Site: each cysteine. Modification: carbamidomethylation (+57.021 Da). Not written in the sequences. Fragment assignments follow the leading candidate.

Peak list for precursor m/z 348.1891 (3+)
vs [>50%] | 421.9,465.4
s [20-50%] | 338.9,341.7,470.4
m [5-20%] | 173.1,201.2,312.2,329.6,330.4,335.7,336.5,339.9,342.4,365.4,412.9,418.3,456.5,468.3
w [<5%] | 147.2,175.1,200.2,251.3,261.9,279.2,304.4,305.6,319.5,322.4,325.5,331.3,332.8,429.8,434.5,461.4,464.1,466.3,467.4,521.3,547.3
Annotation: y1 +K (147.2); y5 (521.3); y6 2+ +H (329.6); y7 2+ +A (365.4); y8 2+ +L (421.9); y9 2+ +S (465.4); b2 +LS (201.2); y8-H2O 2+ (412.9); y9-H2O 2+ (456.5); a2 (173.1); precursor-H2O 3+ (342.4)
Top candidate: LSLAHSSAEK 0.99
Chemical formula: C44H75N13O16
Mass error: -0.0 ppm
Intensity explained: 54%
Bonds covered: 6 of 9
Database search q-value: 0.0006
Order not fixed by the main ion series: S6-E9

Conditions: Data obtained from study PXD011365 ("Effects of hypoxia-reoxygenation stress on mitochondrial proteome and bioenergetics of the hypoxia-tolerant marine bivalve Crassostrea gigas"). Source species: Magallana gigas. Experimental condition: material: gill mitochondria; extract: phosphoprotein-enriched mitochondrial proteins. The proteins had been digested by trypsin. MS2 resolution: low (0.5 m/z tolerance).